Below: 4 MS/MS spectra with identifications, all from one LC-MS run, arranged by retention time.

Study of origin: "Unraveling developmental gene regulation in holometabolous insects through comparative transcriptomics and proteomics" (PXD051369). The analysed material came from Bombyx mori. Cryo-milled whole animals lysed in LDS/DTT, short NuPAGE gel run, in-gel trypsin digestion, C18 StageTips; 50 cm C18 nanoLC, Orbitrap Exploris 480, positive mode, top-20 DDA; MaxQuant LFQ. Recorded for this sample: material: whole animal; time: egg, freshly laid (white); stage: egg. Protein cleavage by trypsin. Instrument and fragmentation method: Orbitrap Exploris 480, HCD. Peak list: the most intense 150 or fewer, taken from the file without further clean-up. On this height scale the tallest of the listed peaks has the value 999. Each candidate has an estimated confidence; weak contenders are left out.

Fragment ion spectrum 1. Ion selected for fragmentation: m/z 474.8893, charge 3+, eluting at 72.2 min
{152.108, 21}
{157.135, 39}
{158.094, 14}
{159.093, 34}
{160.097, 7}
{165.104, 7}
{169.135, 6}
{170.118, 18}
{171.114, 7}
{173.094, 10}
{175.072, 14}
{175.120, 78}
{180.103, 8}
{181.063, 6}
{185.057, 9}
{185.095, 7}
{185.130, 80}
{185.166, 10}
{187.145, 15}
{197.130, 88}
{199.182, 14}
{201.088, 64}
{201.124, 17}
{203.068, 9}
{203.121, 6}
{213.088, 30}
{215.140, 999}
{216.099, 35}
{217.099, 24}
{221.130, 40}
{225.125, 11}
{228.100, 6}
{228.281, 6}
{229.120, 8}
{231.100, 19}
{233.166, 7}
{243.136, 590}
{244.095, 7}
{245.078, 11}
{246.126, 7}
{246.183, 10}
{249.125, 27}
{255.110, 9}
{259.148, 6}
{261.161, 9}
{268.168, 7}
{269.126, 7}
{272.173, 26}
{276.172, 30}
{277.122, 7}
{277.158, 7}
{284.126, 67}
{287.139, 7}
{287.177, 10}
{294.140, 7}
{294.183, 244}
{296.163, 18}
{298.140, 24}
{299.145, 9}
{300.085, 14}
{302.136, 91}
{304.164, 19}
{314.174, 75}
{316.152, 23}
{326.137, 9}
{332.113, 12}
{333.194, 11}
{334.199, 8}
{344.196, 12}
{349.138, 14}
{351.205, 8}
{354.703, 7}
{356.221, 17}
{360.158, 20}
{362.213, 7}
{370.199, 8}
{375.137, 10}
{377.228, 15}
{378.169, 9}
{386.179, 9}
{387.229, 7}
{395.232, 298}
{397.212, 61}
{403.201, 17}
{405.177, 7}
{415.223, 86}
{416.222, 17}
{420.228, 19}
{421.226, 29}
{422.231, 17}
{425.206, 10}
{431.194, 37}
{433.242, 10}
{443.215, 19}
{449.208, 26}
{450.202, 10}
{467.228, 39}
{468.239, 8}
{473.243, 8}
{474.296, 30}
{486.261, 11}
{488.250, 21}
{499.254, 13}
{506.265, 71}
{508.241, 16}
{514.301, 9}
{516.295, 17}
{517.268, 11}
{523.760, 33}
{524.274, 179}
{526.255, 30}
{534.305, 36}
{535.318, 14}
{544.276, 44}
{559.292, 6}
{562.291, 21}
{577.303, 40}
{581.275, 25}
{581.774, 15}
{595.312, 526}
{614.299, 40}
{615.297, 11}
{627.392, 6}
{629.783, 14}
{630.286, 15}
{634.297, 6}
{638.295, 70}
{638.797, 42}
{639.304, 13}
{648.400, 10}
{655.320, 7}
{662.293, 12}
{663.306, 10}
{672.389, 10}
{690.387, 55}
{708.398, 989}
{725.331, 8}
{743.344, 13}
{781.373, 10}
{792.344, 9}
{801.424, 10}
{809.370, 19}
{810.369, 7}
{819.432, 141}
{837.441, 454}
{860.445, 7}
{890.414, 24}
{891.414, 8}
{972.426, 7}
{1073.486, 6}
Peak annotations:
175.120 y1
304.164 y2
467.228 y3
614.299 y4
743.344 y5
890.414 y6
523.760 y7^2
581.275 y8^2
638.295 y9^2
809.370 b6
158.094 y1-NH3
287.139 y2-NH3
450.202 y3-NH3
725.331 y5-H2O
629.783 y9-NH3^2
792.344 b6-NH3
781.373 a6
581.774 y8^2 13C
615.297 y4 13C
630.286 y9-NH3^2 13C
638.797 y9^2 13C
639.304 y9^2 13C2
810.369 b6 13C
891.414 y6 13C
Top candidate: FNDRFEFYER (probable, 90%)
Modified residues: none | Molecular formula: C66H87N17O19 | Residues the ladder does not order: none

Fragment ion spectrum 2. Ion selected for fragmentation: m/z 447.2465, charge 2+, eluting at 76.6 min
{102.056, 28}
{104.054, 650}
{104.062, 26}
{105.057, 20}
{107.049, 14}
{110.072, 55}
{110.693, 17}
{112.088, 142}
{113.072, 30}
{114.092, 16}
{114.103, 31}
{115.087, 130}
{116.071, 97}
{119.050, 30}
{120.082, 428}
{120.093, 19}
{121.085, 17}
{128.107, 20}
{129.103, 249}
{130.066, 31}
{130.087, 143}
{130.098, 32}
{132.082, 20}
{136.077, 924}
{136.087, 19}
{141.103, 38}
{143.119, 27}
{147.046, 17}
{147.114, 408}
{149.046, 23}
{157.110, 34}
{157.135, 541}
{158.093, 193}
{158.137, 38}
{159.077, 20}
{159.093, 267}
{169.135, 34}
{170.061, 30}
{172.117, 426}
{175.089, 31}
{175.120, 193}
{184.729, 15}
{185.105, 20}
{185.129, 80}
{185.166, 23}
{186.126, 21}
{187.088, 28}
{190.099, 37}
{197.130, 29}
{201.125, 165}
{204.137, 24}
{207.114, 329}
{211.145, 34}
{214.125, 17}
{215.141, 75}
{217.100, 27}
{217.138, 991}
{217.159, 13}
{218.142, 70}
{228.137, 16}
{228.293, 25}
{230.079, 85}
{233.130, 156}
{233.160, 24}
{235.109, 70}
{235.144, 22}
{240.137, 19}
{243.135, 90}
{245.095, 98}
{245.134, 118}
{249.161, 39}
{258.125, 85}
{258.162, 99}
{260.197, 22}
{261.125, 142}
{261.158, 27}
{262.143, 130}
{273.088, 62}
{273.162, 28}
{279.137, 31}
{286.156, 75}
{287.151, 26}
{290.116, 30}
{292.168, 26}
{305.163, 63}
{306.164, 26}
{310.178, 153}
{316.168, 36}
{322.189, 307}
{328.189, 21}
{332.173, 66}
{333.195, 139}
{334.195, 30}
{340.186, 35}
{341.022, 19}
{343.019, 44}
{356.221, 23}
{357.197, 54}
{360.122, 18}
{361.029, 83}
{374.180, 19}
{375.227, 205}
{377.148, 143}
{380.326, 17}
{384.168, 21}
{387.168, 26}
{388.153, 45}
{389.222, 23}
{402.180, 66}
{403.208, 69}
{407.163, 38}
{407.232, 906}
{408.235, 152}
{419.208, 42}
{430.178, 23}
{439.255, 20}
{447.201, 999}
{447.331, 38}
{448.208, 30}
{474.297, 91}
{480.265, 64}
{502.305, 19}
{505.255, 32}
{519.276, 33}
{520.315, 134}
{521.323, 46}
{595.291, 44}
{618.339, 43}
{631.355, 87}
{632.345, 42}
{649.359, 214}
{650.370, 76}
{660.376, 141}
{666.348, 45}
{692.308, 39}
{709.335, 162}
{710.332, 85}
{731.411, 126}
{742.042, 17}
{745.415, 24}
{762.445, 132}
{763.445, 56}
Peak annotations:
147.114 y1
310.178 y2
407.232 y3
520.315 y4
649.359 y5
762.445 y6
245.134 b2
374.180 b3
129.103 y1-H2O
130.087 y1-NH3
292.168 y2-H2O
389.222 y3-H2O
502.305 y4-H2O
631.355 y5-H2O
745.415 y6-NH3
217.138 a2
340.186 internal ELP
356.221 internal IEL
102.056 E immonium
104.054 M immonium
136.077 Y immonium
105.057 M immonium 13C
218.142 a2 13C
408.235 y3 13C
521.323 y4 13C
763.445 y6 13C
Top candidate: MIELPYK (secure, 99%)
Modified residues: none | Molecular formula: C42H68N8O11S | Residues the ladder does not order: none

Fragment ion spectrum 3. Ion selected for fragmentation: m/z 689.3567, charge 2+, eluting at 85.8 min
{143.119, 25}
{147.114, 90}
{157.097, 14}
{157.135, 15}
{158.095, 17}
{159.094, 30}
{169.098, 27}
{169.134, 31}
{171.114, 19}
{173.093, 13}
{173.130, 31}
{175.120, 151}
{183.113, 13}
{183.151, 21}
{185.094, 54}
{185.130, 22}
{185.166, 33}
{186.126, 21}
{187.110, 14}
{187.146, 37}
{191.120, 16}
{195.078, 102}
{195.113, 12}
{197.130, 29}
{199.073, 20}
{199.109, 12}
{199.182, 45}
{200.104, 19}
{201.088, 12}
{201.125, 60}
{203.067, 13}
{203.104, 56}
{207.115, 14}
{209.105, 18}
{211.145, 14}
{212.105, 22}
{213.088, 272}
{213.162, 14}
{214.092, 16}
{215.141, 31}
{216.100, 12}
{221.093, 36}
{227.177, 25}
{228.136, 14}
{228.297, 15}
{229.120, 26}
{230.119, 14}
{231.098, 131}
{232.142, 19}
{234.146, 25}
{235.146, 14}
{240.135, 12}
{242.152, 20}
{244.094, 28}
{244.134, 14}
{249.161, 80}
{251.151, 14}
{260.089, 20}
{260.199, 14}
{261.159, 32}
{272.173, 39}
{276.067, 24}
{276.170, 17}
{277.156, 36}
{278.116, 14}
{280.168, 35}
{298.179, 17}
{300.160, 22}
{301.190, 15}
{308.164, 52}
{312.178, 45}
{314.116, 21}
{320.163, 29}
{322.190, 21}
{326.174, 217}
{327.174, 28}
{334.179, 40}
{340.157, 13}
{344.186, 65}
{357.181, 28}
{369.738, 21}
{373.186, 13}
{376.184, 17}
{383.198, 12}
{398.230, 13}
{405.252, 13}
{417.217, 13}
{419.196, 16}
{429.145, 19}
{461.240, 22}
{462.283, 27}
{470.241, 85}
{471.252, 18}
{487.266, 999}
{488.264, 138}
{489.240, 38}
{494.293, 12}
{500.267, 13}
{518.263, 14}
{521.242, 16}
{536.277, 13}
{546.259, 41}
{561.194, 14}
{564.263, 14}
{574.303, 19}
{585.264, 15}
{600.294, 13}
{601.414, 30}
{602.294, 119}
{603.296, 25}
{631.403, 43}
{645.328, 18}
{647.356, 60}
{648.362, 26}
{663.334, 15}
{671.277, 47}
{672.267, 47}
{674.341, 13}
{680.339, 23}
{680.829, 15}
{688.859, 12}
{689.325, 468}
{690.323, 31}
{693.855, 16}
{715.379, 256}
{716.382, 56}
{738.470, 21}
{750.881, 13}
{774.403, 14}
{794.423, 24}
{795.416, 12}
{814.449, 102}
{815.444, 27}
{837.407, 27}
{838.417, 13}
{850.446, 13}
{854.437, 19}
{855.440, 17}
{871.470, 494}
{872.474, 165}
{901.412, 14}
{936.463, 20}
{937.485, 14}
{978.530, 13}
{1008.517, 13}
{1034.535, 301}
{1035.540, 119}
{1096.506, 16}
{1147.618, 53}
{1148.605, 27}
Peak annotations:
175.120 y1
276.170 y2
487.266 y4
602.294 y5
715.379 y6
814.449 y7
871.470 y8
1034.535 y9
1147.618 y10
231.098 b2
344.186 b3
663.334 b6
158.095 y1-NH3
373.186 y3-NH3
470.241 y4-NH3
585.264 y5-NH3
854.437 y8-NH3
213.088 b2-H2O
326.174 b3-H2O
489.240 b4-H2O
546.259 b5-H2O
645.328 b6-H2O
203.104 a2
157.097 internal GV
185.166 internal VL-CO
187.146 internal TL-CO
197.130 internal TL-H2O
201.125 internal LD-CO
212.105 internal PN
213.162 internal VL
215.141 internal TL
216.100 internal NT
221.093 internal YG
229.120 internal LD
249.161 internal LY-CO
277.156 internal LY
320.163 internal YGV
334.179 internal LYG
214.092 b2-H2O 13C
327.174 b3-H2O 13C
603.296 y5 13C
716.382 y6 13C
855.440 y8-NH3 13C
872.474 y8 13C
1035.540 y9 13C
Top candidate: ETLYGVLDPNTR (secure, 99%)
Modified residues: none | Molecular formula: C60H96N16O21 | Residues the ladder does not order: E1-T2, P9-N10

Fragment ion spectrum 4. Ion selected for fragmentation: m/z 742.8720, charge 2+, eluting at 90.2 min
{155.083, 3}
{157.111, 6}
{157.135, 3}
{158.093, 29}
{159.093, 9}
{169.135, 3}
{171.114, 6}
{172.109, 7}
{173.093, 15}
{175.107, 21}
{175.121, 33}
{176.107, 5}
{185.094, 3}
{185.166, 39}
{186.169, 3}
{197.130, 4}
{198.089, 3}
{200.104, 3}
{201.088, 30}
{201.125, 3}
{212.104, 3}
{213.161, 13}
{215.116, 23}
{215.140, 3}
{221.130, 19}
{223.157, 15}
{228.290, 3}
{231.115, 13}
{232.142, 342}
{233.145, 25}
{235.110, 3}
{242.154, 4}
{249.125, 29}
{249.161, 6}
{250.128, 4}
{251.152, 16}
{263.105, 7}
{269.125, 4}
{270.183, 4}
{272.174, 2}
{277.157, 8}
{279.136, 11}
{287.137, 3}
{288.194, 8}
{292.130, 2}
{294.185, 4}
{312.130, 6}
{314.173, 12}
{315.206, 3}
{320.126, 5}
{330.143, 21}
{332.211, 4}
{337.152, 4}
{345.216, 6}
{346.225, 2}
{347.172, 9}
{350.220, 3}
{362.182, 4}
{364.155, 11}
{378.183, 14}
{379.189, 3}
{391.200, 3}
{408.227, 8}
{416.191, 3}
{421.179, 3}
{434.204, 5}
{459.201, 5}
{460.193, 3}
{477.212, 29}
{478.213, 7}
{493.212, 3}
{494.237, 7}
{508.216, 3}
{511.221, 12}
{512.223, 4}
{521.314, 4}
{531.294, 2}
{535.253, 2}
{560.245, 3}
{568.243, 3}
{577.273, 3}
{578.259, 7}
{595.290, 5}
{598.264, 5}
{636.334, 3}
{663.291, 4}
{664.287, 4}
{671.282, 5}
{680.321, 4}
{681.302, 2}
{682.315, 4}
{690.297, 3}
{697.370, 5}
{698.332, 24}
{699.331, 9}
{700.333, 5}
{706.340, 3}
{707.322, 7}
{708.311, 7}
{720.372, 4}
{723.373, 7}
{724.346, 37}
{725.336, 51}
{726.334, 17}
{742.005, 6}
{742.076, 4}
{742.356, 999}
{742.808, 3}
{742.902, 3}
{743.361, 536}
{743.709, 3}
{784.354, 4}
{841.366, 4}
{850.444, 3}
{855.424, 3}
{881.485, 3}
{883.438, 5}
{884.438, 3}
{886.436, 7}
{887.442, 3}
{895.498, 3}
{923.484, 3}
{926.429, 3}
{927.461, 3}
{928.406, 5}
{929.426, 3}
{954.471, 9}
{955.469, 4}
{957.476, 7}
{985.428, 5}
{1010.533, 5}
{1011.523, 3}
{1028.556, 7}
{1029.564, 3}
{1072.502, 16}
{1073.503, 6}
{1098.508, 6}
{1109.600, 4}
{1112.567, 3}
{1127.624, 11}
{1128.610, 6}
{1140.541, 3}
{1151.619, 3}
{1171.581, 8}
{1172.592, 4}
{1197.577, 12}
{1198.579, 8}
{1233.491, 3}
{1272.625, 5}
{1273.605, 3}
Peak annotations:
294.185 y2
408.227 y3
521.314 y4
636.334 y5
723.373 y6
886.436 y7
957.476 y8
1072.502 y9
1171.581 y10
201.088 b2
314.173 b3
277.157 y2-NH3
391.200 y3-NH3
706.340 y6-NH3
173.093 a2
887.442 y7 13C
1073.503 y9 13C
1172.592 y10 13C
Top candidate: AEIVDAYSDINFK (probable, 90%)
Modified residues: none | Molecular formula: C67H101N15O23 | Residues the ladder does not order: A1-E2, F12-K13